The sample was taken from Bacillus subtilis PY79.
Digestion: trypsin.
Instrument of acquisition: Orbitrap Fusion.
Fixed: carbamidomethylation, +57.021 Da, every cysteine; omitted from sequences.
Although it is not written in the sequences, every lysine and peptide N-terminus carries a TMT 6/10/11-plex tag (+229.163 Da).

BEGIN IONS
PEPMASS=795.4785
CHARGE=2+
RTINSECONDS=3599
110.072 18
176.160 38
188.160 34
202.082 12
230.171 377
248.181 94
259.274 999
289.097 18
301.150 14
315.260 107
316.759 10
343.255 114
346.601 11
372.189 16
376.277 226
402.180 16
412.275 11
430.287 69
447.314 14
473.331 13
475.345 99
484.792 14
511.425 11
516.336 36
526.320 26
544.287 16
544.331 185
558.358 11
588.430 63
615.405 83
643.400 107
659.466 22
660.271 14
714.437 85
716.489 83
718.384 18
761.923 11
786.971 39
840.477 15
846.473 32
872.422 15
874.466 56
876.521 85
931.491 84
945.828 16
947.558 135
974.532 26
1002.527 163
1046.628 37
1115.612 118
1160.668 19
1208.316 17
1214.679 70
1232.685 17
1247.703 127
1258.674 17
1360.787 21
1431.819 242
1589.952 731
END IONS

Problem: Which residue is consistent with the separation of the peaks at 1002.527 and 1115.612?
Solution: Measured gap 113.085 versus residue mass 113.084: a match to leucine or isoleucine (L/I).

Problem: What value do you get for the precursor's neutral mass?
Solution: 1588.942 Da, where the mass equals 2 times (m/z − 1.00728).

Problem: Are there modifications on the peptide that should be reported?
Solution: The answer is no.

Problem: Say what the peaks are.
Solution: 376.277 y1+ +K, 475.345 y2+ +V, 588.430 y3+ +L, 659.466 y4+ +A, 716.489 y5+ +G, 876.521 y6+ +C, 947.558 y7+ +A, 1046.628 y8+ +V, 1160.668 y9+ +N, 1247.703 y10+ +S, 343.255 b1+ +I, 430.287 b2+ +S, 544.331 b3+ +N, 643.400 b4+ +V, 714.437 b5+ +A, 874.466 b6+ +C, 931.491 b7+ +G, 1002.527 b8+ +A, 1115.612 b9+ +L, 1214.679 b10+ +V, 412.275 b2-H2O+, 526.320 b3-H2O+, 315.260 a1+, 516.336 a3+, 615.405 a4+, 846.473 a6+, 974.532 a8+, 786.971 p-NH3++, 1589.952 p+, 202.082 internal SN, 289.097 internal ACG, 301.150 internal SNV, 372.189 internal SNVA, 402.180 internal CGAL, 230.171 intact tag

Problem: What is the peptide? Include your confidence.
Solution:
1. ISNVACGALVK (very strong, 99%)

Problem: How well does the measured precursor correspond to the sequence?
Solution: The error is +3.0 ppm relative to the theoretical m/z of 795.4761.

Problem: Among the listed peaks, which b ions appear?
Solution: b1, b2, b3, b4, b5, b6, b7, b8, b9 and b10.